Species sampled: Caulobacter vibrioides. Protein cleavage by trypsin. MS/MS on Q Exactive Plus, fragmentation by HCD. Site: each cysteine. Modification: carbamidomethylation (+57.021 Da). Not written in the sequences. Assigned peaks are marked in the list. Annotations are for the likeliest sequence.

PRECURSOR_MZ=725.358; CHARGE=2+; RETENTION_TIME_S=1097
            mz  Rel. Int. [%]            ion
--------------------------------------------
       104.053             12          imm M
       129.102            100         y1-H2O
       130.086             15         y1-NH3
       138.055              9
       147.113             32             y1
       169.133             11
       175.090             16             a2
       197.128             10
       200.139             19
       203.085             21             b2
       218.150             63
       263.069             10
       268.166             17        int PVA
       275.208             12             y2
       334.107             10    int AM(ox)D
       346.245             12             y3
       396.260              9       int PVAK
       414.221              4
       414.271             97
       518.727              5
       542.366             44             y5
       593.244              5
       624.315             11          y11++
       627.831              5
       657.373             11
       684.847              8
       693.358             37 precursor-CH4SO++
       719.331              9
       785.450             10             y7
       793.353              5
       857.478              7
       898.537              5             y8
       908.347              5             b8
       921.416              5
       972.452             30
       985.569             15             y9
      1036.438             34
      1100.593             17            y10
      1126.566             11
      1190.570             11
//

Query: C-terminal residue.
That is lysine (K).

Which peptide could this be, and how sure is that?
MAM(ox)DSLQDPVAKK
How sure: 99%

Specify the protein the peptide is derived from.
Soluble lytic murein transglycosylase SdpA (sdpA, A0A0H3C7P1), residues 76 to 88.

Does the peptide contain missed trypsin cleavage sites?
Cleavage was missed after K12, for a total of 1.

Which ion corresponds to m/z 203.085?
m/z 203.085, ion b2, the first 2 residues (MA), charge 1+.

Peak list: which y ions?
y1, y2, y3, y5, y7, y8, y9, y10 and y11.